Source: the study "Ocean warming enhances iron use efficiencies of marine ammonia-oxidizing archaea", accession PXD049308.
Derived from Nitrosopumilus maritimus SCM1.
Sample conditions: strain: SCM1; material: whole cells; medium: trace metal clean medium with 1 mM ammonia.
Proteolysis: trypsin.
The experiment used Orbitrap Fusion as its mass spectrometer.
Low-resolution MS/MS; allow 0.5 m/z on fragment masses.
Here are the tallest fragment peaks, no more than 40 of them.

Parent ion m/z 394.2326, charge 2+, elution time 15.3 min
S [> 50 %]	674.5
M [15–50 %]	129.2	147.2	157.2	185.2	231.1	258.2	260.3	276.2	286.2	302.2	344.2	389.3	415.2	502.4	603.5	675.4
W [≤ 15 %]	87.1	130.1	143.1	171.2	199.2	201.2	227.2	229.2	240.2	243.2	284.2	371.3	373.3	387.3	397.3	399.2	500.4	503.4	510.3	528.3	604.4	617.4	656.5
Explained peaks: y6 = 674.5, y6 isotope = 675.4, b3 = 286.2, y1 = 147.2, y4 = 502.4, a3 or y2-H2O = 258.2, y2 = 276.2, y3 = 389.3, y1-H2O = 129.2, y6-H2O = 656.5, y5 = 617.4, b2 = 171.2, b4 = 399.2, a2 = 143.1, y4 isotope = 503.4
Sequences that fit:
1. LGDILEK (probable)
Elemental formula: C35H62N8O12; Mass error: +2.4 ppm; Explained intensity: 54%; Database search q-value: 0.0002; Observed mass: 786.451 Da